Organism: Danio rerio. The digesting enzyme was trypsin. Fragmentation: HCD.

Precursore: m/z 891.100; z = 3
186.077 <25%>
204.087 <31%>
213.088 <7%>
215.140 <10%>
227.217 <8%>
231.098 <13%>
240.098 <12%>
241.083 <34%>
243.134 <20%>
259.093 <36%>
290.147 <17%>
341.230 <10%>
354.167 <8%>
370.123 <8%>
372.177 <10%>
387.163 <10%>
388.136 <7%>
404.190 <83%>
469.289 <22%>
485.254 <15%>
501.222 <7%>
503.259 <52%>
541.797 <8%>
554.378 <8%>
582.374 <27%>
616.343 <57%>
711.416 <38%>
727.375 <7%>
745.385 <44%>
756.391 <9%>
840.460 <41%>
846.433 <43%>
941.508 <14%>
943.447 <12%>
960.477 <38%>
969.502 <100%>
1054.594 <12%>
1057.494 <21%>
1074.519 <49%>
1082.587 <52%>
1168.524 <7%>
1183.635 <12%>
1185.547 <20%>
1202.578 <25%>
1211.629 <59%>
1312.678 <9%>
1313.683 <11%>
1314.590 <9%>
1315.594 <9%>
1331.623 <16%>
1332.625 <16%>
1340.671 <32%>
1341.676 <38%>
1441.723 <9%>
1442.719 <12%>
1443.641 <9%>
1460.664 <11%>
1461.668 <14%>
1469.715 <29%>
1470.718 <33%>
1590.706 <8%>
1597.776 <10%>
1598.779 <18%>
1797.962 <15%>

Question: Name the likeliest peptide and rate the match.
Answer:
* RIAQLEEELEEEQNNTELVNDR (confidence 0.99)

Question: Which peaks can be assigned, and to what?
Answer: 213.09: internal-TE-H2O, 215.14: internal-LE-CO, 231.10: internal-TE, 241.08: internal-EE-H2O, 243.13: internal-LE, 259.09: internal-EE, 290.15: y2, 341.23: b3, 354.17: internal-LEE-H2O, 370.12: internal-EEE-H2O, 372.18: internal-LEE, 387.16: y3-NH3, 388.14: internal-EEE, 404.19: y3, 469.29: b4, 485.25: b8 2+, 501.22: internal-LEEE, 503.26: y4, 541.80: b9 2+, 554.38: a5, 582.37: b5, 616.34: y5, 711.42: b6, 727.38: y6-H2O, 745.39: y6, 840.46: b7, 846.43: y7, 941.51: a8, 943.45: y8-NH3, 960.48: y8, 969.50: b8, 1054.59: a9, 1057.49: y9-NH3, 1074.52: y9, 1082.59: b9, 1183.64: a10, 1185.55: y10-NH3, 1202.58: y10, 1211.63: b10, 1312.68: a11, 1313.68: a11 isotope, 1314.59: y11-NH3, 1315.59: y11-NH3 isotope, 1331.62: y11, 1332.63: y11 isotope, 1340.67: b11, 1341.68: b11 isotope, 1441.72: a12, 1442.72: a12 isotope, 1443.64: y12-NH3, 1460.66: y12, 1461.67: y12 isotope, 1469.72: b12, 1470.72: b12 isotope, 1597.78: b13, 1598.78: b13 isotope

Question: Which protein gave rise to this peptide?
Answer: Myosin-9 isoform X1 (myh9b, A0AC58J082), residues 1733 to 1754.

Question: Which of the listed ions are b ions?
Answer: b3, b4, b5, b6, b7, b8, b9, b10, b11, b12 and b13.

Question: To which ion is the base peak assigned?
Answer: The peak at m/z 969.502 is assigned to b8, which represents the first 8 residues (RIAQLEEE), charge 1+.

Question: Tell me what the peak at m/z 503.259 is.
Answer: m/z 503.259 is assigned as y4, that is, the last 4 residues (VNDR), charge 1+.